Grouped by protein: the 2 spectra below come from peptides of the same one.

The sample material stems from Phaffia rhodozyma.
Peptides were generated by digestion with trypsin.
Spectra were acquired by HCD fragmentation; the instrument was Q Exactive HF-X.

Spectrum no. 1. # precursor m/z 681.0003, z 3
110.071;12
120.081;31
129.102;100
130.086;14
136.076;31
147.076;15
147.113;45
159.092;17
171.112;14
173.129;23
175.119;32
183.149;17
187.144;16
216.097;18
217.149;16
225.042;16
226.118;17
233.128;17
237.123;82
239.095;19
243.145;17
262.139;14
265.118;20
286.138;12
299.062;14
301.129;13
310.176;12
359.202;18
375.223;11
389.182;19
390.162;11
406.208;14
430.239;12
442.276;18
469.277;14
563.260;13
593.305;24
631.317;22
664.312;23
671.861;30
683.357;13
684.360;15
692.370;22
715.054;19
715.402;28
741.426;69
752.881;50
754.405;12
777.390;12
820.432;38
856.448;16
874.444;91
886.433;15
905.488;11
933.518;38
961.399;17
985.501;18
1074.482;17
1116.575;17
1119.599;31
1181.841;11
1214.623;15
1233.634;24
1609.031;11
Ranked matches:
  SSQSFPYQK(gg)PLTC(cam)LDR (prob. 0.99)
Peak assignments: {"imm(F)": 120.081, "imm(Y)": 136.076, "a2": 147.076, "y1": 175.119, "PYQ internal": 389.182, "b4": 390.162, "y4": 563.260, "PYQK(gg) internal": 631.317, "y5": 664.312, "y11 2+": 752.881, "y6": 777.390, "y7": 874.444, "y8": 1116.575}
Likely co-fragmented peptide: KNWLQVYAPSR/2 at m/z 681.37, with b2 243.145, y3 359.202, y4 430.239, y5 593.305, y6 692.370, y7 820.432, y8 933.518, y9 1119.599, y10 1233.634

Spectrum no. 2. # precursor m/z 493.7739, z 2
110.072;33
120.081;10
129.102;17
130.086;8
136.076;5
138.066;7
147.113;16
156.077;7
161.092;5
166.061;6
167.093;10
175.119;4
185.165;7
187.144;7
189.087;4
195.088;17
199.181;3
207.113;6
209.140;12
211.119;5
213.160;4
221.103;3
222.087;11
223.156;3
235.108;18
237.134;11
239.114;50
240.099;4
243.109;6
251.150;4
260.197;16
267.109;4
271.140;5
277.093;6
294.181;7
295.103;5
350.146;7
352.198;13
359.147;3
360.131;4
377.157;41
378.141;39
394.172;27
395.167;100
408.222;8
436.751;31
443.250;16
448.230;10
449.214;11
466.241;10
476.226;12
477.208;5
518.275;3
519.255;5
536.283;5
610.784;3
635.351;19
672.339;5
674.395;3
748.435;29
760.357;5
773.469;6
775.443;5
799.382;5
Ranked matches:
  THIVQNFK (prob. 0.99)
Peak assignments: {"imm(H)": 110.072, "imm(F)": 120.081, "y1-H2O": 129.102, "y1-NH3": 130.086, "y1": 147.113, "a2": 211.119, "b2-H2O": 221.103, "b2": 239.114, "y2": 294.181, "b3": 352.198, "y3": 408.222, "y7 2+": 443.250, "y4-H2O": 518.275, "y4-NH3": 519.255, "y4": 536.283, "y5": 635.351, "y6": 748.435}

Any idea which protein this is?
Translational repressor Pumilio/PUF3 and related RNA-binding proteins (Puf superfamily) (A0A0F7SWM9).

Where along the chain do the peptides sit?
THIVQNFK (635-642), SSQSFPYQKPLTCLDR (727-742).

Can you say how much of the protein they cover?
24 of 808 residues (3%).